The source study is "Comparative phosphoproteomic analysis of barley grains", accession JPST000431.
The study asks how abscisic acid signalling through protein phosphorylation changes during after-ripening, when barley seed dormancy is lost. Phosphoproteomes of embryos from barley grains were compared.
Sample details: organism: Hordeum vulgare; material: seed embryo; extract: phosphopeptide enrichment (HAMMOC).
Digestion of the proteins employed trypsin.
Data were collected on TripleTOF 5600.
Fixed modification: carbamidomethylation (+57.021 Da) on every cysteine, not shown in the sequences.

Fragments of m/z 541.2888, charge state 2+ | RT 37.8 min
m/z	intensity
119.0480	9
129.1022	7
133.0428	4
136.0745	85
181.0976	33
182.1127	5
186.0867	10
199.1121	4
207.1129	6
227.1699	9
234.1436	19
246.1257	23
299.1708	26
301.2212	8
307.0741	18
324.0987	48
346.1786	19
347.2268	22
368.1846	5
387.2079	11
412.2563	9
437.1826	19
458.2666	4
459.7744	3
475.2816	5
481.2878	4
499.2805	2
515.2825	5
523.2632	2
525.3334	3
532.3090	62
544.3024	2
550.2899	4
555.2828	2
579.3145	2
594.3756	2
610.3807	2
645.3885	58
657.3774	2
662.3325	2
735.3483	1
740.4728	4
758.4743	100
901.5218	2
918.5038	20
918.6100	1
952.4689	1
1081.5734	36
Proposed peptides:
* YCLLGQLSK, probability 0.99
Chemical formula: C48H80N12O14S
Calculated monoisotopic mass: 1080.5638 Da
Precursor mass error: -0.7 ppm
Backbone bonds with an ion: 7 of 8
Residues the ladder does not order: S8-K9
Assigned peaks: y1-H2O+ (129.1022), immonium C(cam) (133.0428), immonium Y (136.0745), int(GQ) (186.0867), y2+ (234.1436), int(LGQ) (299.1708), b2+ (324.0987), y3+ (347.2268), int(LLGQ) (412.2563), b3+ (437.1826), y4+ (475.2816), y5-NH3+ (515.2825), y5+ (532.3090), y6+ (645.3885), b6+ (735.3483), y7+ (758.4743), y8+ (918.5038)